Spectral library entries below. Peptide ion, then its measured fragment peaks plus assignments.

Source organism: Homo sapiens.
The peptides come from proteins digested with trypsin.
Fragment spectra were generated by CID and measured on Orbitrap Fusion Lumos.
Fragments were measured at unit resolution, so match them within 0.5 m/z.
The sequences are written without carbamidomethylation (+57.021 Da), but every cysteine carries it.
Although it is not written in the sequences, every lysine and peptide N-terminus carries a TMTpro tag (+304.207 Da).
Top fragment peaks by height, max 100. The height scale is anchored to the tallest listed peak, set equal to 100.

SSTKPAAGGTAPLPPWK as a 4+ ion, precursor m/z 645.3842
mass:416.32, int:100.0, annotation:y4^2+
mass:874.54, int:87.5, annotation:b13^2+
mass:875.15, int:67.8
mass:416.81, int:30.8
mass:507.27, int:26.7, annotation:b4^2+
mass:769.51, int:23.4, annotation:b11^2+
mass:615.87, int:20.9
mass:831.57, int:16.1, annotation:y4
mass:521.34, int:13.7, annotation:y6^2+
mass:770.01, int:9.7
mass:583.37, int:8.6
mass:513.39, int:8.5
mass:734.57, int:7.2, annotation:y3
mass:583.86, int:7.1
mass:832.57, int:6.6, annotation:y4 isotope
mass:545.62, int:6.3
mass:417.27, int:5.0
mass:415.67, int:4.7
mass:546.01, int:4.6
mass:1041.69, int:4.5, annotation:y6
mass:873.97, int:4.4
mass:418.24, int:4.3
mass:577.46, int:3.8
mass:521.91, int:3.6
mass:1129.68, int:3.3
mass:770.45, int:3.3
mass:565.37, int:2.6
mass:636.46, int:2.6
mass:876.04, int:2.5
mass:734.04, int:2.2, annotation:b10^2+
mass:451.37, int:2.1
mass:508.01, int:2.0
mass:344.90, int:2.0
mass:876.57, int:1.9
mass:613.91, int:1.9
mass:887.64, int:1.9
mass:483.62, int:1.8
mass:546.38, int:1.8
mass:1134.77, int:1.7
mass:624.43, int:1.7
mass:637.01, int:1.7
mass:367.74, int:1.6
mass:735.38, int:1.4, annotation:y3 isotope
mass:1132.69, int:1.4
mass:1042.65, int:1.4, annotation:y6 isotope
mass:872.45, int:1.4
mass:865.88, int:1.4
mass:768.89, int:1.4
mass:626.88, int:1.3
mass:888.83, int:1.3
mass:1130.68, int:1.3
mass:1133.77, int:1.3
mass:626.32, int:1.3
mass:772.64, int:1.3
mass:773.46, int:1.3
mass:407.29, int:1.3
mass:618.99, int:1.2
mass:310.65, int:1.2
mass:865.51, int:1.2
mass:551.38, int:1.1
mass:628.84, int:1.1
mass:613.40, int:1.1
mass:733.48, int:1.1
mass:890.42, int:1.0
mass:888.25, int:1.0
mass:1128.67, int:1.0
mass:1131.71, int:1.0
Posterior probability: 99%

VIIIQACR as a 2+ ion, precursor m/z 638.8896
mass:873.53, int:100.0, annotation:y7
mass:1120.71, int:87.2
mass:1122.72, int:79.5
mass:1121.74, int:78.7
mass:799.40, int:68.2
mass:1117.69, int:66.1
mass:1116.72, int:60.7
mass:630.40, int:51.9
mass:404.35, int:47.1, annotation:b1
mass:606.80, int:42.5
mass:517.37, int:35.4, annotation:b2
mass:603.76, int:31.9
mass:798.78, int:31.2
mass:629.76, int:30.3, annotation:prec-H2O^2+
mass:871.60, int:30.1, annotation:b5
mass:799.85, int:28.3
mass:743.59, int:24.8, annotation:b4
mass:798.21, int:23.9
mass:620.83, int:23.3
mass:760.36, int:23.1, annotation:y6
mass:879.91, int:22.9
mass:1047.68, int:22.2
mass:1118.62, int:21.8
mass:874.46, int:21.3, annotation:y7 isotope
mass:879.00, int:21.3
mass:617.96, int:18.9
mass:1119.64, int:18.8
mass:797.66, int:18.5
mass:942.71, int:18.2, annotation:b6
mass:607.25, int:18.2
mass:626.41, int:17.7
mass:1115.75, int:17.2
mass:376.36, int:16.9, annotation:a1
mass:607.65, int:16.4
mass:621.37, int:16.3
mass:898.41, int:15.5
mass:647.36, int:14.5, annotation:y5
mass:624.43, int:14.4
mass:628.07, int:14.3
mass:899.00, int:14.0
mass:878.55, int:13.9
mass:410.30, int:13.4
mass:1123.69, int:13.2
mass:634.24, int:12.9
mass:788.47, int:12.9
mass:601.10, int:12.9
mass:617.50, int:12.4
mass:867.31, int:12.0
mass:880.56, int:11.9
mass:534.27, int:11.6, annotation:y4
mass:585.89, int:11.2
mass:604.16, int:11.0
mass:1102.56, int:10.8, annotation:b7
mass:878.07, int:10.6
mass:549.66, int:9.6
mass:760.78, int:9.3
mass:406.23, int:9.3, annotation:y3
mass:606.35, int:9.0
mass:731.41, int:8.8
mass:843.60, int:8.7
mass:868.05, int:8.5
mass:593.46, int:8.5
mass:372.16, int:8.4
mass:1146.57, int:8.2
mass:779.50, int:8.0
mass:877.65, int:7.9
mass:613.15, int:7.7
mass:759.21, int:7.7
mass:593.84, int:7.7
mass:1145.66, int:7.4
mass:800.38, int:7.4
mass:808.54, int:7.3
mass:877.33, int:7.2
mass:869.00, int:7.2
mass:1147.66, int:7.1
mass:623.47, int:7.1
mass:761.27, int:7.1
mass:633.35, int:7.0
mass:305.30, int:7.0
mass:684.27, int:6.9
mass:899.89, int:6.9
mass:866.52, int:6.9
mass:1121.34, int:6.9
mass:872.68, int:6.7, annotation:b5 isotope
mass:1150.63, int:6.5
mass:1048.57, int:6.5
mass:732.89, int:6.5
mass:869.88, int:6.4
mass:972.55, int:6.3
mass:619.34, int:6.3
mass:568.52, int:6.3
mass:787.02, int:6.2
mass:1144.62, int:6.1
mass:609.47, int:6.0
mass:576.00, int:5.9
mass:611.85, int:5.9
mass:712.36, int:5.7
mass:563.29, int:5.5
mass:879.49, int:5.5
mass:1123.28, int:5.5
Posterior probability: 99%

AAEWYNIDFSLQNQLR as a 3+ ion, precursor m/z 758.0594
mass:1050.01, int:100.0, annotation:b15^2+
mass:576.62, int:72.6
mass:799.38, int:72.5
mass:1050.53, int:70.6
mass:530.33, int:62.9, annotation:y4
mass:577.26, int:61.4
mass:658.46, int:45.7, annotation:y5
mass:993.44, int:45.3, annotation:b14^2+
mass:858.53, int:45.2, annotation:y7
mass:742.54, int:45.1, annotation:b10-H2O^2+
mass:1121.54, int:44.0
mass:708.38, int:36.0
mass:548.37, int:30.7, annotation:a3
mass:993.95, int:30.1
mass:1039.49, int:29.9, annotation:b6
mass:782.79, int:29.7
mass:859.41, int:28.3, annotation:y7 isotope
mass:531.36, int:28.2, annotation:y4 isotope
mass:1120.55, int:27.9, annotation:y9
mass:1153.58, int:27.4
mass:634.85, int:27.0
mass:1040.50, int:27.0
mass:800.04, int:26.9
mass:707.85, int:26.5, annotation:b9^2+
mass:451.33, int:24.9
mass:659.40, int:24.3, annotation:y5 isotope
mass:925.43, int:23.7, annotation:b5
mass:746.48, int:23.0
mass:1049.48, int:23.0
mass:577.86, int:21.7
mass:771.45, int:21.6, annotation:y6
mass:1005.59, int:20.9, annotation:y8
mass:520.92, int:20.6
mass:992.95, int:19.8
mass:762.39, int:19.7, annotation:b4
mass:746.94, int:19.4
mass:1152.53, int:18.7, annotation:b7
mass:520.33, int:18.2
mass:1268.63, int:18.1
mass:743.66, int:18.0
mass:926.45, int:17.8, annotation:b5 isotope
mass:798.85, int:17.7
mass:634.29, int:17.3, annotation:b8^2+
mass:709.04, int:17.1
mass:772.47, int:16.6
mass:416.25, int:16.5, annotation:y3
mass:747.31, int:15.9
mass:1267.58, int:15.6, annotation:b8
mass:783.30, int:15.2
mass:1041.58, int:15.1
mass:1122.56, int:14.7
mass:1103.59, int:14.3
mass:957.81, int:12.3
mass:860.41, int:11.9
mass:1104.57, int:11.7
mass:1006.57, int:11.5, annotation:y8 isotope
mass:701.87, int:11.5
mass:912.03, int:11.4
mass:763.68, int:10.9
mass:800.64, int:10.7
mass:763.21, int:10.7, annotation:b4 isotope
mass:841.37, int:10.5
mass:695.94, int:10.2
mass:1154.66, int:10.1
mass:959.08, int:10.0
mass:1040.94, int:10.0
mass:562.86, int:9.6
mass:823.74, int:9.4
mass:614.36, int:9.4
mass:690.30, int:9.3
mass:749.96, int:9.2
mass:734.47, int:9.1
mass:794.39, int:9.1
mass:735.54, int:8.8
mass:790.41, int:8.7
mass:693.33, int:8.7
mass:811.14, int:8.6
mass:921.09, int:8.6
mass:744.54, int:8.6
mass:1051.09, int:8.4
mass:463.23, int:8.3
mass:674.78, int:8.3, annotation:y11^2+
mass:990.79, int:8.3
mass:872.47, int:8.3
mass:666.53, int:8.2
mass:625.71, int:8.1
mass:749.53, int:8.0
mass:743.18, int:8.0
mass:908.81, int:8.0
mass:985.00, int:8.0
mass:928.99, int:7.9, annotation:b13^2+
mass:834.91, int:7.9
mass:994.56, int:7.9
mass:748.09, int:7.9
mass:930.01, int:7.8
mass:810.32, int:7.8
mass:1415.68, int:7.7
mass:699.72, int:7.7
mass:288.10, int:7.6, annotation:y2
mass:503.35, int:7.5, annotation:y8^2+
Posterior probability: 99%